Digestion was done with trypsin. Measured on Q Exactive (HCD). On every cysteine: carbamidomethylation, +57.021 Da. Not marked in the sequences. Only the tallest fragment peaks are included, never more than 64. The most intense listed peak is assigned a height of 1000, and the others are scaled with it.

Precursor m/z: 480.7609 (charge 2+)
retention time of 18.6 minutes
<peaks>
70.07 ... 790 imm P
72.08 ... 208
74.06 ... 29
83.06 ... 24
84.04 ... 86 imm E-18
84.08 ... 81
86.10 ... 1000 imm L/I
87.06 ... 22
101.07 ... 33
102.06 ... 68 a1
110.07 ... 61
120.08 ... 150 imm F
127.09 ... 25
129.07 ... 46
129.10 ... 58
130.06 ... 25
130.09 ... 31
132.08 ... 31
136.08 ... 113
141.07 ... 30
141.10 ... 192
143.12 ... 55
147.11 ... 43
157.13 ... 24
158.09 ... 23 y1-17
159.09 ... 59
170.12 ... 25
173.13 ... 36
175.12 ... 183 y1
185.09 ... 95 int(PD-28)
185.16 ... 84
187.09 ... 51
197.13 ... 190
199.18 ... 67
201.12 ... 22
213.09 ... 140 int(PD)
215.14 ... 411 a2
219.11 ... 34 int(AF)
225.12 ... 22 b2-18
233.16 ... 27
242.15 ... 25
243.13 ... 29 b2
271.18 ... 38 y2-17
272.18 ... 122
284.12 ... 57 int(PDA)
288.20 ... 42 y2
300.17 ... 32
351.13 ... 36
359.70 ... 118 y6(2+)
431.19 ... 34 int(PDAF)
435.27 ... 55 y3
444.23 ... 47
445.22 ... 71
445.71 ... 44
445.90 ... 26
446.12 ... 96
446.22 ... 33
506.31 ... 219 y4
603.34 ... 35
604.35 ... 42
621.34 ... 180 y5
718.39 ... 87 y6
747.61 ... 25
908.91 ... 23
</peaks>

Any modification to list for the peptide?
Modifications to report: none.

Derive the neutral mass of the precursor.
Result 959.507 Da; calc: (m/z − 1.00728) × 2.

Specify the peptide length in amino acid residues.
A total of 8 residues.

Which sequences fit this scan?
ELPDAFLR
How sure: secure
Next best: n/a

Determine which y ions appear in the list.
y1, y2, y3, y4, y5 and y6.

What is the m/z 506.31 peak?
You are looking at y4 at m/z 506.31, which corresponds to the last 4 residues (AFLR), charge 1+.

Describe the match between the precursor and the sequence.
Calculation gives m/z 480.7611, hence an error of -0.4 ppm.

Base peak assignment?
m/z 86.10 is imm L/I: the immonium ion of leucine or isoleucine.